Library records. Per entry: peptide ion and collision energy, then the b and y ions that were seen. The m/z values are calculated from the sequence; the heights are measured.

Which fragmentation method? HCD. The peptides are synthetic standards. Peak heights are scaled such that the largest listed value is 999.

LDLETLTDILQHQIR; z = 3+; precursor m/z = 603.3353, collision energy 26
175.119 58 y1
229.118 414 b2
342.202 142 b3
397.735 50 y6++
416.262 60 y3
454.277 65 y7++
471.245 64 b4
511.791 57 y8++
553.320 127 y4
562.315 201 y9++
618.857 329 y10++
669.380 999 y11++
681.379 139 y5
733.902 681 y12++
790.444 852 y13++
794.463 106 y6
847.957 620 y14++
1022.574 67 y8
1123.622 104 y9

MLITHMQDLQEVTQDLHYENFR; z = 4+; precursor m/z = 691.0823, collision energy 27
175.119 112 y1
245.132 343 b2
433.201 148 y6++
436.230 74 y3
485.728 314 b8++
489.743 106 y7++
542.270 82 b9++
547.257 80 y8++
565.273 89 y4
606.299 125 b10++
611.286 222 y9++
661.810 704 y10++
670.820 108 b11++
711.344 634 y11++
727.363 80 b6
728.336 260 y5
768.355 143 y18+++
775.865 999 y12++
802.038 135 y19+++
839.732 652 y20+++
839.895 382 y13++
855.422 98 b7
865.395 187 y6
877.427 522 y21+++
896.437 77 y14++
953.950 99 y15++
970.448 444 b8
1083.533 270 b9
1093.506 75 y8

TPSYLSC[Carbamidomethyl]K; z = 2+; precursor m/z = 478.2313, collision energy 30
147.113 111 y1
199.108 230 b2
286.140 36 b3
307.143 107 y2
394.175 226 y3
427.707 999 y7++
449.203 19 b4
507.260 239 y4
562.287 20 b5
670.323 217 y5
757.355 585 y6
854.408 128 y7

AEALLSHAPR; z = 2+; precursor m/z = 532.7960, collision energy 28
175.119 41 y1
201.087 459 b2
272.124 779 b3
272.172 235 y2
284.154 60 y5++
340.696 151 y6++
343.209 247 y3
385.208 375 b4
397.238 303 y7++
432.756 825 y8++
445.740 3 b9++
480.268 318 y4
497.277 204 y9++
498.292 81 b5
567.300 999 y5
585.324 28 b6
680.384 714 y6
722.383 52 b7
793.468 221 y7
864.505 282 y8
890.473 3 b9
993.548 8 y9

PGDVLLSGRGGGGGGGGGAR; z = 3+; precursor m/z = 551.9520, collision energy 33
155.081 168 b2
175.119 148 y1
246.156 5 y2
270.108 633 b3
294.646 5 y8++
303.178 9 y3
360.199 7 y4
369.177 337 b4
417.220 7 y5
448.253 8 b9++
474.242 22 y6
482.261 126 b5
486.740 208 y13++
530.256 815 y14++
531.263 88 y7
586.798 999 y15++
588.285 13 y8
595.345 31 b6
643.340 954 y16++
645.306 23 y9
682.377 9 b7
692.874 347 y17++
702.328 34 y10
750.387 338 y18++
759.349 55 y11
778.898 751 y19++

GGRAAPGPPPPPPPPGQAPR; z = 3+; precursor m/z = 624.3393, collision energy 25
255.643 5 b6++
284.154 15 b7++
332.680 362 b8++
361.701 27 y7++
381.206 999 b9++
410.227 66 y8++
413.226 62 b5
429.733 758 b10++
458.754 166 y9++
478.259 421 b11++
507.280 317 y10++
510.278 19 b6
526.785 182 b12++
528.289 9 y5
555.806 347 y11++
567.300 283 b7
575.312 72 b13++
604.333 431 y12++
623.838 18 b14++
625.342 118 y6
652.859 143 y13++
664.353 336 b8
722.394 146 y7
729.896 53 y15++
761.405 176 b9
819.447 313 y8
858.458 123 b10
916.500 483 y9
955.511 43 b11
1013.553 430 y10
1052.564 12 b12
1110.605 233 y11
1207.658 28 y12

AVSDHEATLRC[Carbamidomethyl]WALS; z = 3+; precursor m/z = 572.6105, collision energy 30
106.050 288 y1
110.071 41 imm(H)
171.113 115 b2
219.134 175 y2
258.145 14 b3
510.231 55 b5
540.775 31 b10++
620.791 187 b11++
639.273 49 b6
672.330 12 y11++
710.310 33 b7
713.830 399 b12++
749.349 999 b13++
773.359 19 y13++
792.382 39 y6
805.891 158 b14++
1080.543 11 b10

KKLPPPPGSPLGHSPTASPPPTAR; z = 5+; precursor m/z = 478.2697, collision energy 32
129.102 284 b2++
175.119 183 y1
222.632 38 y4++
234.171 27 b4++
246.156 35 y2
257.197 30 b2
271.158 264 y5++
282.697 350 b5++
319.685 360 y6++
331.223 474 b6++
347.204 78 y3
363.201 7 y7++
370.281 88 b3
379.750 65 b7++
408.261 37 b8++
444.257 999 y4
451.777 140 b9++
465.270 21 b14+++
467.334 44 b4
497.769 10 y10++
500.303 8 b10++
531.303 77 b16+++
541.309 653 y5
554.982 25 b17+++
564.387 70 b5
583.993 24 b18+++
638.362 137 y6
653.885 18 b13++
661.440 13 b6
673.353 12 y21+++
697.401 51 b14++
725.394 33 y7
738.407 47 b23+++
743.394 24 y15++
796.451 63 b16++
815.514 15 b8
831.970 84 b17++
902.546 37 b9
994.532 16 y10

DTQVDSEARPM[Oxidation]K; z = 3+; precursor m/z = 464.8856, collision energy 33
147.113 441 y1
217.082 431 b2
309.673 146 y5++
345.140 59 b3
374.195 79 y6++
391.201 177 y3
417.711 564 y7++
475.224 999 y8++
524.758 834 y9++
547.302 148 y4
559.236 50 b5
588.788 283 y10++
618.339 306 y5
747.382 123 y6
834.414 213 y7
949.441 285 y8